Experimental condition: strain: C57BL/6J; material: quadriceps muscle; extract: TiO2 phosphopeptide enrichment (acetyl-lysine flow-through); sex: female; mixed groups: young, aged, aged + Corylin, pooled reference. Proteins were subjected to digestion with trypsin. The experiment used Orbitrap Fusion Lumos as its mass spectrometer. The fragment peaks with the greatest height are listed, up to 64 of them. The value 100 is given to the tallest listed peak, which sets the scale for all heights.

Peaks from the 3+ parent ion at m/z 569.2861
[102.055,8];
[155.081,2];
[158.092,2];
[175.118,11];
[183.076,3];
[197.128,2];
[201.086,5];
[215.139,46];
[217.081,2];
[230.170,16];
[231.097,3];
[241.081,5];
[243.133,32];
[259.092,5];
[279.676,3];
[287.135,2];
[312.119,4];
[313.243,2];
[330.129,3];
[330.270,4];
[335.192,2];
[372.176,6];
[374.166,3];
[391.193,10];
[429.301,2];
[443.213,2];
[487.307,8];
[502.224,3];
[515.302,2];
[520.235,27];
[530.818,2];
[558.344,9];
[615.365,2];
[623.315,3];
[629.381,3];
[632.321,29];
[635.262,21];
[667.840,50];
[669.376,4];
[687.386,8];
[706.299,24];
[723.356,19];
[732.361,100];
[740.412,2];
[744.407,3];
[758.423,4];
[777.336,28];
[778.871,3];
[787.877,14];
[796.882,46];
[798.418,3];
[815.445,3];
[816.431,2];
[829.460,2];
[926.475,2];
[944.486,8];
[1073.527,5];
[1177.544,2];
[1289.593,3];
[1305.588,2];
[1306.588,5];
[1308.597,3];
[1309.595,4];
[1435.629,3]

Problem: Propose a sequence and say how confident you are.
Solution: LEEAEK(tmt)AADESER
P(correct): 0.99

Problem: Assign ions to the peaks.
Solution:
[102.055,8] imm E;
[155.081,2] ?;
[158.092,2] y1-NH3;
[175.118,11] y1;
[183.076,3] internal EA-H2O;
[197.128,2] ?;
[201.086,5] internal EA;
[215.139,46] a2;
[217.081,2] internal ES;
[230.170,16] tag ion;
[231.097,3] internal EE-CO;
[241.081,5] internal EE-H2O;
[243.133,32] b2;
[259.092,5] internal EE;
[279.676,3] ?;
[287.135,2] y2-NH3;
[312.119,4] internal EEA-H2O;
[313.243,2] ?;
[330.129,3] internal EEA;
[330.270,4] ?;
[335.192,2] ?;
[372.176,6] b3;
[374.166,3] y3-NH3;
[391.193,10] y3;
[429.301,2] internal K(tmt)A;
[443.213,2] b4;
[487.307,8] internal EK(tmt);
[502.224,3] y4-H2O;
[515.302,2] ?;
[520.235,27] y4;
[530.818,2] ?;
[558.344,9] internal AEK(tmt);
[615.365,2] internal K(tmt)AAD;
[623.315,3] y9-H2O++;
[629.381,3] internal AEK(tmt)A;
[632.321,29] y9++;
[635.262,21] y5;
[667.840,50] y10++;
[669.376,4] ?;
[687.386,8] internal EAEK(tmt);
[706.299,24] y6;
[723.356,19] y11-H2O++;
[732.361,100] y11++;
[740.412,2] ?;
[744.407,3] ?;
[758.423,4] ?;
[777.336,28] y7;
[778.871,3] ?;
[787.877,14] y12-H2O++;
[796.882,46] y12++;
[798.418,3] ?;
[815.445,3] ?;
[816.431,2] ?;
[829.460,2] ?;
[926.475,2] ?;
[944.486,8] ?;
[1073.527,5] ?;
[1177.544,2] ?;
[1289.593,3] ?;
[1305.588,2] ?;
[1306.588,5] ?;
[1308.597,3] ?;
[1309.595,4] ?;
[1435.629,3] ?

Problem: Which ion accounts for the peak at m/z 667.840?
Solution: m/z 667.840 is y10++: the last 10 residues (AEKAADESER), charge 2+.

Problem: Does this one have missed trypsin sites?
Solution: Missed cleavages: 1; C-terminal to K6.